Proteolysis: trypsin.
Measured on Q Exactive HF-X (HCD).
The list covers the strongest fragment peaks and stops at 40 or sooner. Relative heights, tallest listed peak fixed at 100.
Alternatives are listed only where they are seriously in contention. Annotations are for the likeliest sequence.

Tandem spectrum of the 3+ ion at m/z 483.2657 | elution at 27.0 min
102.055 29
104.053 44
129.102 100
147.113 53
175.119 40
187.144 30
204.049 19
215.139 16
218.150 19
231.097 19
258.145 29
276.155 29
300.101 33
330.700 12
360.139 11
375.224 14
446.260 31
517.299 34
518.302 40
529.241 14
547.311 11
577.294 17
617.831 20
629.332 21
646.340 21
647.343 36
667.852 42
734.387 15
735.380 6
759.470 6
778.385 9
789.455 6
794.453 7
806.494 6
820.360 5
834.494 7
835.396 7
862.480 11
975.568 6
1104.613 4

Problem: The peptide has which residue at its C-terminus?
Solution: Lysine, i.e. K.

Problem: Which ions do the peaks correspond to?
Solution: 147.113 y1 | 218.150 y2 | 734.387 y6 | 862.480 y7 | 975.568 y8 | 1104.613 y9 | 667.852 y11(2+) | 215.139 b2 | 129.102 y1-H2O | 187.144 a2 | 360.139 int. TEE | 102.055 immonium E | 104.053 immonium M

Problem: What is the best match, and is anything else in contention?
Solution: LTEELKEQMKAK
Match probability: 0.99
Another precursor seems to contribute: EGMEAAVEK, 2+, precursor 482.23. Ions: 276.155 y2 | 375.224 y3 | 446.260 y4 | 517.299 y5 | 646.340 y6